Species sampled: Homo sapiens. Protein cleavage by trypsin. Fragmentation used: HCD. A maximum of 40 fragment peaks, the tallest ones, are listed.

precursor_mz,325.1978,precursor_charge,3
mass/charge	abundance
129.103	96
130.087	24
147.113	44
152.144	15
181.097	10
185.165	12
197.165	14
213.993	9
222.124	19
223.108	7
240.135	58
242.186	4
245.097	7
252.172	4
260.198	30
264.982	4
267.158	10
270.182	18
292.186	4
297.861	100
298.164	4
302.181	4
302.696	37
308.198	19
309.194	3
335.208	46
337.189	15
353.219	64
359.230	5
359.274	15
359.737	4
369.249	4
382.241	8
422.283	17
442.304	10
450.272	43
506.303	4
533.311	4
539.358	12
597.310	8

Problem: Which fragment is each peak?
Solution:
| m/z | ion |
|---|---|
| 147.113 | y1 +K |
| 260.198 | y2 +L |
| 506.303 | y4 +M(ox)V |
| 302.181 | y5++ +P |
| 129.103 | y1-H2O |
| 130.087 | y1-NH3 |
| 242.186 | y2-H2O |
| 442.304 | y4-CH4SO |
| 539.358 | y5-CH4SO |
| 270.182 | y5-CH4SO++ |
| 240.135 | b2-H2O |
| 353.219 | b3-H2O |
| 450.272 | b4-H2O |
| 597.310 | b5-H2O |

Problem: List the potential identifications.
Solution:
1. EKLPM(ox)VLK, 0.99